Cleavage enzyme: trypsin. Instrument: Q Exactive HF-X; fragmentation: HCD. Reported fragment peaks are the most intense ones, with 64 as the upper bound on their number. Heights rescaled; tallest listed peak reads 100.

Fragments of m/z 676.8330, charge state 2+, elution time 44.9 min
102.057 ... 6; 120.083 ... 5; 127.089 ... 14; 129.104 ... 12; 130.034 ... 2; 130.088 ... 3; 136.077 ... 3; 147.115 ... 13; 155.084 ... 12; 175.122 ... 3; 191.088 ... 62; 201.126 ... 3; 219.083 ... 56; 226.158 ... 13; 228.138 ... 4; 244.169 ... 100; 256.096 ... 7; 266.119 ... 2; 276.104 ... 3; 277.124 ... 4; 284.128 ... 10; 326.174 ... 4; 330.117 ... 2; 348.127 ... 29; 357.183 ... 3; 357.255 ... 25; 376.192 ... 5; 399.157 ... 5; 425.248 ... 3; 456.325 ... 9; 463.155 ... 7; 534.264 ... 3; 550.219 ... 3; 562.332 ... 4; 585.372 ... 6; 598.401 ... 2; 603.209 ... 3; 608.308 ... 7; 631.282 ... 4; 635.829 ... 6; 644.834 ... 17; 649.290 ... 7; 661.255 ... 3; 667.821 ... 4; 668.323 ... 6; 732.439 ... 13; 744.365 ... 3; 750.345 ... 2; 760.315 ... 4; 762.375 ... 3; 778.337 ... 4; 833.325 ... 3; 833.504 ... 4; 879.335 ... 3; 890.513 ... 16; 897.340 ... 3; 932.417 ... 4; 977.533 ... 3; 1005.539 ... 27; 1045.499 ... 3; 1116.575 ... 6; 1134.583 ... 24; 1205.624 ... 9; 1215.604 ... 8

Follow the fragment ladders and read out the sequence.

A precursor at m/z 676.8330 with charge 2+ means a neutral mass of 1351.651 Da.

Series: y; read from: C-terminus; start: water plus a proton (19.018):
y1 147.115: +128.097 = K
y2 244.169: +97.054 = P
y3 357.255: +113.086 = L/I
y4 456.325: +99.070 = V
y5 585.372: +129.047 = E
y6 732.439: +147.067 = F
y8 890.513: +158.074 = a gap that may be A + S, or G + T (this step gives no order)
y9 1005.539: +115.026 = D
y10 1134.583: +129.044 = E
y11 1205.624: +71.041 = A
From: last y ion; to: whole peptide (MH+); difference: 147.03 = M(+15.99)

b series, reading in from the N-terminus, initial value a proton (1.007):
b2 219.083: +218.076 = a gap that may be A + M(+15.99), or M + S (this step gives no order)
b3 348.127: +129.044 = E
b4 463.155: +115.028 = D
b? 897.340: +434.185 = a gap, not read here

Reading, N- to C-terminus: M[+15.9949]AED(158.074 Da)FEVLPK (unresolved stretches are given as masses). Mass does not tell L from I, so L stands for either.

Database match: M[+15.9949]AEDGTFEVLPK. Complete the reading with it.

GT weighs 158.069, for the gap of 158.074.
Peptide mass: 1351.633 Da (calculated).

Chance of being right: 0.99
Matched peaks: 102.057 immonium E, 120.083 immonium F, 129.104 y1-H2O, 130.088 y1-NH3, 147.115 y1, 155.084 b2-CH4SO, 191.088 a2, 219.083 b2, 226.158 y2-H2O, 244.169 y2, 277.124 internal FE, 284.128 b3-CH4SO, 330.117 b3-H2O, 348.127 b3, 357.255 y3, 376.192 internal FEV, 399.157 b4-CH4SO, 456.325 y4, 463.155 b4, 585.372 y5, 644.834 prec-CH4SO²⁺, 668.323 prec-NH3²⁺, 732.439 y6, 879.335 b8-H2O, 890.513 y8, 897.340 b8, 932.417 b9-CH4SO, 1005.539 y9, 1045.499 b10-CH4SO, 1116.575 y10-H2O, 1134.583 y10, 1205.624 y11